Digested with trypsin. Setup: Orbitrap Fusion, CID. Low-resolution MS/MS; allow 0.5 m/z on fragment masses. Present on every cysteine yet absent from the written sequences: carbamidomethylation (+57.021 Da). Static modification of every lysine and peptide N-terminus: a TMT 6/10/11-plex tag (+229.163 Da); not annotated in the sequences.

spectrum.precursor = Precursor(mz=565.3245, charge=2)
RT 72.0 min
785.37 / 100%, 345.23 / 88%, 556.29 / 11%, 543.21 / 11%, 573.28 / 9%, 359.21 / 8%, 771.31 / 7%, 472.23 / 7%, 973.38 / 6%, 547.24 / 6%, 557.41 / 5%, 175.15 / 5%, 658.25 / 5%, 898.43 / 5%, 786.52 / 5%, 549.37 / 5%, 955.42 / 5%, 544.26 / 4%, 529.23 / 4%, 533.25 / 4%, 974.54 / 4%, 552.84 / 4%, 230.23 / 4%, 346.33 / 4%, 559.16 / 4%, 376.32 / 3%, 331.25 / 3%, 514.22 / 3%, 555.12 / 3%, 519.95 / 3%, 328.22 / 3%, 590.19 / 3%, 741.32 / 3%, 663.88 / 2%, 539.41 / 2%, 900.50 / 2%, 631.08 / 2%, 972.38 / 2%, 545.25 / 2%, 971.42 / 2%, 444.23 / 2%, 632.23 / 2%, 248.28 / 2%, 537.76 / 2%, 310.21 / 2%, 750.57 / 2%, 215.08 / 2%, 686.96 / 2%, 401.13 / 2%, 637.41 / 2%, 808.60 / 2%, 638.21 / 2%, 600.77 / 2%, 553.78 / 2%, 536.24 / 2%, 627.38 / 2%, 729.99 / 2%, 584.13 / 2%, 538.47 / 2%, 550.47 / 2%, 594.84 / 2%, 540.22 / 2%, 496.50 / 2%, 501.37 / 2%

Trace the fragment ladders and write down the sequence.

Charge 2+ and m/z 565.3245 put the neutral mass of the precursor at 1128.634 Da.

y series, C-terminal residue first, counted from water plus a proton (19.018):
y1 175.15: +156.13 = R
y3 345.23: +170.08 = tentatively A + V, or G + L/I, order unknown
y 658.25: +313.02 = an unassigned stretch
y 771.31: +113.06 = L/I
Remaining mass between the last y ion and MH+: 358.33 = E with the terminal +229.16

Stepping through the b ions from the N-terminus, beginning from a proton (1.007):
b1 359.21: +358.20 = E with the terminal +229.16
b2 472.23: +113.02 = L/I
b3 573.28: +101.05 = T
b5 785.37: +212.09 = tentatively D + P, or L/I + V, order unknown
b6 898.43: +113.06 = L/I
b7 955.42: +56.99 = G
MH+ minus water minus the last b ion: 156.21 = R

Result: ELT[gap 212.09]LGR, incomplete where a mass is shown. L = Leu or Ile.

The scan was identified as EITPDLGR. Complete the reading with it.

PD accounts for the 212.09 gap (calc. 212.080).
Whole peptide: calculated 1128.634 Da, measured 1128.634.

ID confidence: 99%
Identified fragments:
mz,ion
175.15,y1 +R
345.23,y3 +LG
658.25,y6 +TPD
771.31,y7 +I
359.21,b1 +E
472.23,b2 +I
573.28,b3 +T
785.37,b5 +PD
898.43,b6 +L
955.42,b7 +G
328.22,y3-NH3
331.25,a1
444.23,a2
556.29,precursor-H2O++
786.52,b5 M+1